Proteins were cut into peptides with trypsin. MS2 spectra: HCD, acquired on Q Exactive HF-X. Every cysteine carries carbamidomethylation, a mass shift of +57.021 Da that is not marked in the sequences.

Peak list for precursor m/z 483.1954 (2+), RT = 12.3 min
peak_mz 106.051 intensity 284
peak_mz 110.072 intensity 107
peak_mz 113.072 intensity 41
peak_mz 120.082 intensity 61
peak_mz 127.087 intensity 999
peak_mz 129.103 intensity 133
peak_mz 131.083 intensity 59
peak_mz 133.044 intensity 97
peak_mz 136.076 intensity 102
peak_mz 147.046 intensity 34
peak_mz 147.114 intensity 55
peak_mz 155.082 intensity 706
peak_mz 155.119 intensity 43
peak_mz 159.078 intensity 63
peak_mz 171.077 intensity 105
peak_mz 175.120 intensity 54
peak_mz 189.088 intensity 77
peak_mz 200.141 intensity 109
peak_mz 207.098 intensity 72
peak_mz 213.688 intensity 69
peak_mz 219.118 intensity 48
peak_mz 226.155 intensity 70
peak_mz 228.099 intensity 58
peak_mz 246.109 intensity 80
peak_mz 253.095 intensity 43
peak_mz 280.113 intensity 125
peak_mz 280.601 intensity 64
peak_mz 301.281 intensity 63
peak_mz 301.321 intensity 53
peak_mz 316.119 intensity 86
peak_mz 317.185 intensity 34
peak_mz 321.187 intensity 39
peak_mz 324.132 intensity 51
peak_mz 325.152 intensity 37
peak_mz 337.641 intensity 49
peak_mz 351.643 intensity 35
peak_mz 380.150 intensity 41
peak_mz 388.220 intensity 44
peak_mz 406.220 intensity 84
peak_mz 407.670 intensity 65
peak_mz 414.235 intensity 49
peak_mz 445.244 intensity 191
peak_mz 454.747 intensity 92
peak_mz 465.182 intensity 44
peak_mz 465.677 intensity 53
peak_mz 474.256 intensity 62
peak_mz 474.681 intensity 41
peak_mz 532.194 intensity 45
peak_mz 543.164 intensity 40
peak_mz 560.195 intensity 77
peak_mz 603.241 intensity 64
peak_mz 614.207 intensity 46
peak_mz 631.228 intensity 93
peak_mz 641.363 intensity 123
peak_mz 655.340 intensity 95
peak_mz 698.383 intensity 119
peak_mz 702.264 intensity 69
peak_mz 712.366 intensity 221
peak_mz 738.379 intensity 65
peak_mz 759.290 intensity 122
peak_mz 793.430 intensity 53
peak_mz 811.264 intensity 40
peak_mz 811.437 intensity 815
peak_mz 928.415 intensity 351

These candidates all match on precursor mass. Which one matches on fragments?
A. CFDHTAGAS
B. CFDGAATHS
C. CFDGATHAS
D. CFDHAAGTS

D, which is CFDHAAGTS.

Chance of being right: 98%
Assigned peaks:
y(1) 106.051
imm(H) 110.072
imm(F) 120.082
a(1) 133.044
y(2)-H2O 189.088
y(2) 207.098
y(3)-H2O 246.109
a(2) 280.113
b(4)²⁺ 280.601
b(5)²⁺ 316.119
int(DHA) 324.132
b(6)²⁺ 351.643
b(7)²⁺ 380.150
prec-NH3²⁺ 474.681
b(4) 560.195
a(5) 603.241
b(5) 631.228
b(6) 702.264
b(7) 759.290